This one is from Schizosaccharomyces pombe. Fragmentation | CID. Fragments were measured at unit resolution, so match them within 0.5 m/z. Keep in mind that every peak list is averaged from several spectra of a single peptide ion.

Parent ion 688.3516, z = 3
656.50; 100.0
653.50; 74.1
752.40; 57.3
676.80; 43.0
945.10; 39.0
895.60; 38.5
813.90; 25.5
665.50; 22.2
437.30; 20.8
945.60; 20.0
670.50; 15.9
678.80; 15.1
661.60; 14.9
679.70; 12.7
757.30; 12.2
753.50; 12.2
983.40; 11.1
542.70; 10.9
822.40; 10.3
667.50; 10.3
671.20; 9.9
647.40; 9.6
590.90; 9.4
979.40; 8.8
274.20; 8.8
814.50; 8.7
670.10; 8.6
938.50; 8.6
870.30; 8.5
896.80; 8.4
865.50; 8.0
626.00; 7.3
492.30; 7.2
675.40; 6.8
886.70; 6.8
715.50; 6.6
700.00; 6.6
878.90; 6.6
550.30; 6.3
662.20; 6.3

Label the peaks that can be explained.
y2 274.20
y3 437.30
b9^2+ 492.30
b10^2+ 542.70
y4 550.30
b11-H2O^2+ 590.90
y5-H2O or b12-H2O^2+ 647.40
b12^2+ 656.50
y5 665.50
b6 671.20
b13^2+ 700.00
y6 752.40
y6 13C 753.50
b14^2+ 757.30
b15^2+ 813.90
y7 865.50
b8 870.30
b16-H2O^2+ 886.70
b16^2+ 895.60
b17^2+ 945.10
y8 979.40
b9 983.40

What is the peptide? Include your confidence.
VANEQEQALTNLSDLYVR [99%]

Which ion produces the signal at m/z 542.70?
Ion: b10^2+. m/z: 542.70. Corresponds to the first 10 residues (VANEQEQALT), charge 2+.

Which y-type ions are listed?
y2, y3, y4, y5, y6, y7 and y8.

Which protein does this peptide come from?
Probable 26S proteasome regulatory subunit rpn6 (rpn6, Q9P7S2), residues 40 to 57.

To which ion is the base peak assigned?
You are looking at b12^2+ at m/z 656.50, which corresponds to the first 12 residues (VANEQEQALTNL), charge 2+.